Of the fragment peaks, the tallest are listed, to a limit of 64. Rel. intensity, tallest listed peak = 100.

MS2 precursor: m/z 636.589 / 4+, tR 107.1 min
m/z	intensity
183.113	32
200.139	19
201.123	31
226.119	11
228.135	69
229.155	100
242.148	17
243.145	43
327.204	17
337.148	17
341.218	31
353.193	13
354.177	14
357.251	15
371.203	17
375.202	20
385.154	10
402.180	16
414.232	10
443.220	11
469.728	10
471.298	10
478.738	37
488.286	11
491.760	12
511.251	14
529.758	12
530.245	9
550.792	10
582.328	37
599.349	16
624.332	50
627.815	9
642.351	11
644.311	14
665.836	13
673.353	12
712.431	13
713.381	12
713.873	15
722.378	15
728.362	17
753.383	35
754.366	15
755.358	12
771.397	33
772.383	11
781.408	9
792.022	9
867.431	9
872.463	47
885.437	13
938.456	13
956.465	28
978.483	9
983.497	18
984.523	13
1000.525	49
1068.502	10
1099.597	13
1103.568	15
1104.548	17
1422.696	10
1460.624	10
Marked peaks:
y2 229.155
y3 357.251
y4 471.298
y5 599.349
y6 712.431
y7 872.463
y8 1000.525
y9 1099.597
b4 414.232
b6 642.351
b7 771.397
b8 885.437
b8^2+ 443.220
b9 956.465
b9^2+ 478.738
b12^2+ 665.836
b13^2+ 722.378
y5-NH3 582.328
y8-NH3 983.497
b5-H2O 511.251
b6-H2O 624.332
b7-H2O 753.383
b7-NH3 754.366
b8-H2O 867.431
b9-H2O 938.456
b9-H2O^2+ 469.728
b13-H2O^2+ 713.381
b13-NH3^2+ 713.873
a2 201.123
int(LN-CO) 200.139
int(LN) 228.135
int(IQ) 242.148
int(NK) 243.145
int(NLV) 327.204
int(LNL) 341.218
int(QNK) 371.203
int(FLN) 375.202
int(QC[+57.0215]I) 402.180
int(FLNL) 488.286
Best hit: EVKGDLENAFLNLVQC[+57.0215]IQNKPL via the M+1 peak [probable]
Mods: carbamidomethylation on C16
Calculated monoisotopic mass: 2541.3261 Da
From protein: Annexin A2 (ANXA2, P07355)
Neutral mass: 2542.327 Da (M+1 peak)

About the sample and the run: Source species: Homo sapiens. Conditions of this sample: material: lung tissue; clinical group: lung adenocarcinoma tumor; method: nanoLC-MS/MS, Q Exactive Plus, data-dependent, label-free. Fragmentation | HCD.